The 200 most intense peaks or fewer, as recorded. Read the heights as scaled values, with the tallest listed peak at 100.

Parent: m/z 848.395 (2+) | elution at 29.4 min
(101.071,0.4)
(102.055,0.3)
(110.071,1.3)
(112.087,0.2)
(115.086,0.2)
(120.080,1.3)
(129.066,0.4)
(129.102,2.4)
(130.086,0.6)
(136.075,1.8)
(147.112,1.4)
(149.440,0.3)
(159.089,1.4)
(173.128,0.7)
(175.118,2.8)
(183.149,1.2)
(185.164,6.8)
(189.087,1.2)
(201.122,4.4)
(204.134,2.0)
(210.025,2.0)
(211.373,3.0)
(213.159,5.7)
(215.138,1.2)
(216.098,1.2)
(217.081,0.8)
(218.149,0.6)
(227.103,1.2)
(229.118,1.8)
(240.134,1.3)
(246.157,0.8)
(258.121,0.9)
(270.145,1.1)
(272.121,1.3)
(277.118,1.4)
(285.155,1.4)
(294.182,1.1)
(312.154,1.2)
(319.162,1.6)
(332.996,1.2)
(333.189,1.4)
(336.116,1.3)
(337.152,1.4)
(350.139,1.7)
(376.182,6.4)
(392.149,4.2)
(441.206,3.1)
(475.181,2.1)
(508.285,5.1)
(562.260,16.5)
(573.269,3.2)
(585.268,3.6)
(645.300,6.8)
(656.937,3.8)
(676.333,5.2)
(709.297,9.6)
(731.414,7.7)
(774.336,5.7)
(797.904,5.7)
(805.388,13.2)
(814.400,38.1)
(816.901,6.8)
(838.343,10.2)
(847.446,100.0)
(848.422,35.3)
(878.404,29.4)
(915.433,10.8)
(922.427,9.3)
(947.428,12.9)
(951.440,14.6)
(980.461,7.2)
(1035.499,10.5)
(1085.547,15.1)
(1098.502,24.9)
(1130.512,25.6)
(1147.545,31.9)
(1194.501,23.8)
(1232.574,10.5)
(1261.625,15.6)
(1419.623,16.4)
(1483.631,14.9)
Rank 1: VLTSTNELEM[Oxidation]WGDGK (confidence 99%)
Calculated monoisotopic mass: 1694.7822 Da; Intensity explained: 22%; Protein match: NAD-dependent epimerase/dehydratase domain-containing protein (PPAR00522_LOCUS17424, A0A7S0VEM3); Protein positions: 234-248; Precursor neutral mass: 1694.775 Da; Order not fixed by the main ion series: V1-L2, T3-T5, N6-L8
Fragment assignments: y1 = 147.112; y2 = 204.134; y3 = 319.162; y4 = 376.182; y5 = 562.260; y6 = 709.297; y7 = 838.343; y10 = 1194.501; y13 = 1483.631; b2 = 213.159; y1-H2O = 129.102; y1-NH3 = 130.086; y6-CH4SO = 645.300; y7-CH4SO = 774.336; y10-CH4SO = 1130.512; a2 = 185.164; immonium E = 102.055; immonium W = 159.089

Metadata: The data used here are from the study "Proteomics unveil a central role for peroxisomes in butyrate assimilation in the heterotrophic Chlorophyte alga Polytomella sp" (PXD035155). The sample originates from Polytomella sp. SAG 198.80. Conditions of this sample: strain: SAG 198.80; material: cells; medium: HBP medium with butyrate (1 gC/L); time: exponential growth phase. The digestion used trypsin. Instrument | Q Exactive HF.